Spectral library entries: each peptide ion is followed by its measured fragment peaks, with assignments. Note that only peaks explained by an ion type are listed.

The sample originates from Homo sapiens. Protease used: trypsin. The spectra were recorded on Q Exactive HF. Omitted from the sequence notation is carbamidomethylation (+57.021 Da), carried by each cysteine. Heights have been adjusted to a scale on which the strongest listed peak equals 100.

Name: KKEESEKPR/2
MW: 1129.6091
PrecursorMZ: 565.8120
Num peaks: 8
257.196 17 b2
501.763 26 y8 2+
556.798 19 precursor-H2O 2+
557.296 51 precursor-NH3 2+
616.344 28 y5
745.383 25 y6
874.430 100 y7
1002.515 29 y8
Probability: 0.99

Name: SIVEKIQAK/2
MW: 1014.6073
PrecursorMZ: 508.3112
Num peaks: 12
129.103 68 y1-H2O
130.087 19 y1-NH3
147.113 22 y1
173.128 100 a2
201.124 37 b2
218.149 5 y2
346.213 6 y3
408.252 9 y7 2+
459.293 8 y4
587.391 6 y5
716.426 26 y6
815.501 37 y7
Probability: 0.99